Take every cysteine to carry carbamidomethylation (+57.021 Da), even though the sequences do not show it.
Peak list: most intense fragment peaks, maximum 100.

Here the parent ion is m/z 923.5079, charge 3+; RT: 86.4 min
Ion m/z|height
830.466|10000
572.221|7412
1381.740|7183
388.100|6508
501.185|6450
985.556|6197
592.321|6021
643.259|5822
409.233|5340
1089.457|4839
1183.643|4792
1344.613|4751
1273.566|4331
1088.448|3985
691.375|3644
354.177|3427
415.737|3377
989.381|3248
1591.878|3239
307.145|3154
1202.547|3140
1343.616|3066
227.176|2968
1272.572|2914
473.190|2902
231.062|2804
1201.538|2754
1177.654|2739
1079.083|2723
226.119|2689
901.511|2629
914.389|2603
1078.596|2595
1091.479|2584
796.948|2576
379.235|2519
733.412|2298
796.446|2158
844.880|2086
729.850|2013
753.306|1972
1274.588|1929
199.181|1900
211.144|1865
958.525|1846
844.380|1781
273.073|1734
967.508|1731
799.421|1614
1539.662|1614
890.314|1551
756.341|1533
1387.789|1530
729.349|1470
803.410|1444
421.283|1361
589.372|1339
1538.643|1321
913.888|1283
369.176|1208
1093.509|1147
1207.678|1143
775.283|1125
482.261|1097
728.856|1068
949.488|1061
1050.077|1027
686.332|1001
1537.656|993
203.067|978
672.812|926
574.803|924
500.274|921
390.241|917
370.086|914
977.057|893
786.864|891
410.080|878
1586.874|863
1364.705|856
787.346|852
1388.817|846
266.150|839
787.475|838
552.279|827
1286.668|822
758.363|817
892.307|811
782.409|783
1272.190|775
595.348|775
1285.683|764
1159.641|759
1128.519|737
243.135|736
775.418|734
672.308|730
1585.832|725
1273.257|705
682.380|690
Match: LLEGSLGEPAPLPLPTPQQPPAGVPHR
Confidence: almost certain, 99%
Modified residues: none | Theoretical neutral mass: 2767.5021 Da | Precursor error: -0.1 ppm | Bond coverage: 13 of 26 | Species: Mus musculus | Measured neutral mass: 2767.502 Da | Residues whose order the peaks leave open: E3-S5, P9-A10, P11-L12, P13-L14, P15-T16, P17-Q18, P21-V24, P25-R27
Assignments: y(8) (830.47), y(13) (1381.74), y(19)^2+ (985.56), y(11)^2+ (592.32), y(3) (409.23), y(11) (1183.64), y(13)^2+ (691.38), internal PQQ (354.18), y(8)^2+ (415.74), y(15) (1591.88), b(2) (227.18), b(12) (1177.65), internal PAG (226.12), y(17)^2+ (901.51), y(21)^2+ (1078.60), y(15)^2+ isotope (796.95), internal PAPL (379.24), y(7) (733.41), y(15)^2+ (796.45), a(2) (199.18), y(9) (958.53), b(10) (967.51), b(8) (799.42), b(14) (1387.79), internal PLPL (421.28), internal PAPLPL (589.37), b(5)-18 (482.26), y(20)^2+ (1050.08), b(5) (500.27), y(13)-17 (1364.71), internal PAP (266.15), internal PTPQQ (552.28), b(6)-18 (595.35), b(12)-18 (1159.64)

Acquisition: This one is from Mus musculus. Sample details: material: brain tryptic digest; dose: 100 ng peptide injected. The proteins had been digested by trypsin. Instrument = Q Exactive; fragmentation = HCD.